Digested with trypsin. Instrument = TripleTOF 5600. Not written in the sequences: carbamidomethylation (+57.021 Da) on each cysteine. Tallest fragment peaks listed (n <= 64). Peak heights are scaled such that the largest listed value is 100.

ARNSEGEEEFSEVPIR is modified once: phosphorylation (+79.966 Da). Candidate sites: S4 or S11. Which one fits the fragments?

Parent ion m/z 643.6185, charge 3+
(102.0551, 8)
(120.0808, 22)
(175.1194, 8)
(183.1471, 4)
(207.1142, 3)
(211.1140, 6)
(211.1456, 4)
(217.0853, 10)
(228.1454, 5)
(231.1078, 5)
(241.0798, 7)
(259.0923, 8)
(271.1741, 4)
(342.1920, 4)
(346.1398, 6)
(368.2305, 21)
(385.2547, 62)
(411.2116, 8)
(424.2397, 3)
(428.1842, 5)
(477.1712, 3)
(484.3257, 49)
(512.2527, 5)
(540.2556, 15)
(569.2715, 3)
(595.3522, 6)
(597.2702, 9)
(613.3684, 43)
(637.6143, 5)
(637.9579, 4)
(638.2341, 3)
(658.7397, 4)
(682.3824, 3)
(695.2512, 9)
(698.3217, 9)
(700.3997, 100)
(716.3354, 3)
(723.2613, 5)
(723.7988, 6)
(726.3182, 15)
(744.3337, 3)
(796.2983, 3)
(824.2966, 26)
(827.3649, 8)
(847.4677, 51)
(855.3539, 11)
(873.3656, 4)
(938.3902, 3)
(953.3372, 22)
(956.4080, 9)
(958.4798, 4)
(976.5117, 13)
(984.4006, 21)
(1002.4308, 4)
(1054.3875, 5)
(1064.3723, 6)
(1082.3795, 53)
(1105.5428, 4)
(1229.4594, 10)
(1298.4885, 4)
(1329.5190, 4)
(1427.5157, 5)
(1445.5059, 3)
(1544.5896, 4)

A fit to y6 at 700.3997, y7 at 847.4677 and b9 at 1082.3795 is obtained with S4 and not with S11. The residue carrying it is S4: ARNS[Phospho]EGEEEFSEVPIR.

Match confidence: 0.99
Annotated peaks: 102.0551 imm E, 120.0808 imm F, 175.1194 y1, 211.1456 internal PI, 228.1454 b2, 241.0798 internal EE-18, 259.0923 internal EE, 271.1741 y2-17, 342.1920 b3, 368.2305 y3-17, 385.2547 y3, 411.2116 b4-98, 424.2397 y7^2, 428.1842 b8-98^2, 477.1712 b8^2, 484.3257 y4, 540.2556 b5-98, 595.3522 y5-18, 597.2702 b6-98, 613.3684 y5, 637.6143 prec-18^3, 638.2341 b5, 658.7397 b11^2, 682.3824 y6-18, 695.2512 b6, 700.3997 y6, 723.2613 b12^2, 726.3182 b7-98, 796.2983 a7, 824.2966 b7, 847.4677 y7, 855.3539 b8-98, 953.3372 b8, 976.5117 y8, 984.4006 b9-98, 1054.3875 a9, 1064.3723 b9-18, 1082.3795 b9, 1105.5428 y9, 1229.4594 b10, 1427.5157 b12-18, 1445.5059 b12, 1544.5896 b13